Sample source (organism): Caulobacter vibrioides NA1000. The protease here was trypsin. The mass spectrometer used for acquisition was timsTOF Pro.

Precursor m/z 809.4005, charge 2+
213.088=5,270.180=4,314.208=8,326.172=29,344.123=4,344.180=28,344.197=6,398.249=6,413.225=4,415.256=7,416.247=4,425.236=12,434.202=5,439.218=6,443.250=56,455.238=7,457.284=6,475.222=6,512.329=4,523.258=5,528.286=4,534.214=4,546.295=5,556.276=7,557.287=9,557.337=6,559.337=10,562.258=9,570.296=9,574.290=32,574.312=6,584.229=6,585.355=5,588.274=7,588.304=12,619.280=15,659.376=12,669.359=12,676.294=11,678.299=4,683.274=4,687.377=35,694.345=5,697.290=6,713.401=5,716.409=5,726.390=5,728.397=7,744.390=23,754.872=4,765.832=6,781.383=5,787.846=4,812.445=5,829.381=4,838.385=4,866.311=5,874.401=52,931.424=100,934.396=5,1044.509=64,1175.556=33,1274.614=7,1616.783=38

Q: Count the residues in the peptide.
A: A total of 16 residues.

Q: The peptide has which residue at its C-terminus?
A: Arginine (R).

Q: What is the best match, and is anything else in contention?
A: {"ETLVMLGPTGGQGSDR": "99%"}

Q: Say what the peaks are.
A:
mz,ion
213.088,b2-H2O
314.208,int(TLV)
326.172,b3-H2O
344.180,b3
415.256,a4
425.236,b4-H2O
434.202,y4
443.250,b4
457.284,int(LVML)
546.295,a5
556.276,b5-H2O
562.258,y5
574.290,b5
588.274,y12++
619.280,y6
659.376,a6
669.359,b6-H2O
676.294,y7
687.377,b6
694.345,y14++
726.390,b7-H2O
744.390,b7
874.401,y9
931.424,y10
1044.509,y11
1175.556,y12
1274.614,y13

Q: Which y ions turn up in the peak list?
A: y4, y5, y6, y7, y9, y10, y11, y12, y13 and y14.

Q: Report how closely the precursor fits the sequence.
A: A theoretical m/z of 809.3987 puts the error at +2.2 ppm.